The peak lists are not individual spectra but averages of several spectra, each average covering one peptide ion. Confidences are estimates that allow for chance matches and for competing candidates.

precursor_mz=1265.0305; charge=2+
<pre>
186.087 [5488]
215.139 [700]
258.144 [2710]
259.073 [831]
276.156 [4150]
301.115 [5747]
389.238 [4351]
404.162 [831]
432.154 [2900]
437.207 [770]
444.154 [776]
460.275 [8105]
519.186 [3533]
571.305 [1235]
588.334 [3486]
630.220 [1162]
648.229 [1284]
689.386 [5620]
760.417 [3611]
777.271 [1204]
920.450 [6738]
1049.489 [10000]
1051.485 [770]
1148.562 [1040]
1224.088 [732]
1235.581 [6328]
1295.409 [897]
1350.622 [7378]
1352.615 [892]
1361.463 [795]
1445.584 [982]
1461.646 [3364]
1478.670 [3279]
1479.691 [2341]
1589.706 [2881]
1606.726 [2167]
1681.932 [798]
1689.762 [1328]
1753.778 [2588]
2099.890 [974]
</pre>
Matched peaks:
| m/z | ion |
|---|---|
| 276.16 | y2 |
| 389.24 | y3 |
| 460.28 | y4 |
| 588.33 | y5 |
| 689.39 | y6 |
| 760.42 | y7 |
| 920.45 | y8 |
| 1049.49 | y9 |
| 1148.56 | y10 |
| 1235.58 | y11 |
| 186.09 | b2 |
| 301.12 | b3 |
| 432.15 | b4 |
| 519.19 | b5 |
| 648.23 | b6 |
| 777.27 | b7 |
| 258.14 | y2-H2O |
| 571.31 | y5-NH3 |
| 630.22 | b6-H2O |
| 404.16 | a4 |
Possible sequences: {"NADMSEEM[+15.9949]QQNSVEC[+57.0215]ATQALEK": 0.99}
Modified residues: oxidation on M8 and carbamidomethylation on C15; Bonds covered: 16 of 21; Order not fixed by the main ion series: N1-A2, M8-N11, E21-K22

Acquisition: Species: Mus musculus. How were the ions fragmented? By HCD.